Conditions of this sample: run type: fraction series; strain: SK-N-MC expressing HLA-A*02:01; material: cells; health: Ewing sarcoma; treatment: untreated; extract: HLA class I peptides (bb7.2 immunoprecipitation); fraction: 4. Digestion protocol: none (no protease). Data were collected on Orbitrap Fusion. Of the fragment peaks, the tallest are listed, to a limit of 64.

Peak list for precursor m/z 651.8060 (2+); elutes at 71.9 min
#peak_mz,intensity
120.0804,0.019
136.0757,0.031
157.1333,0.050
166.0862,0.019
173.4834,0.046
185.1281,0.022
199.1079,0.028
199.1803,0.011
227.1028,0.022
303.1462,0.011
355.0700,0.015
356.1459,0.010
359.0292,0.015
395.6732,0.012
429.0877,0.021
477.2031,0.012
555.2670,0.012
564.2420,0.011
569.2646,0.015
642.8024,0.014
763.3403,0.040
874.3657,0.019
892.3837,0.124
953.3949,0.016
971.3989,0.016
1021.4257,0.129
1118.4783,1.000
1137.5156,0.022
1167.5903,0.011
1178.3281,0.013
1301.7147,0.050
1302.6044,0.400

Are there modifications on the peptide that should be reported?
No.

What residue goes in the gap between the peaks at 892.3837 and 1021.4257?
Peak-to-peak difference 129.0420; matches glutamate (E), residue mass 129.0426.

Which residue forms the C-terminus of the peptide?
Phenylalanine, symbol F.

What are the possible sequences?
{"ALPEEYRDYF": "very strong"}

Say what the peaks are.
{"y1": 166.0862, "y5": 763.3403, "y6": 892.3837, "y7": 1021.4257, "y8": 1118.4783, "b2": 185.1281, "b9": 1137.5156, "b9++": 569.2646, "y6-H2O": 874.3657, "a2": 157.1333, "precursor-H2O++": 642.8024, "precursor": 1302.6044, "internal-PE-CO": 199.1079, "internal-PE": 227.1028, "internal-PEE": 356.1459, "internal-EYRD": 564.2420, "imm(F)": 120.0804, "imm(Y)": 136.0757}

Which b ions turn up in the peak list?
b2 and b9.

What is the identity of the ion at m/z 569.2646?
What appears at m/z 569.2646 is b9++, namely the first 9 residues (ALPEEYRDY), charge 2+.

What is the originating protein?
Elongator complex protein 3 (ELP3, Q9H9T3), residues 176 to 185.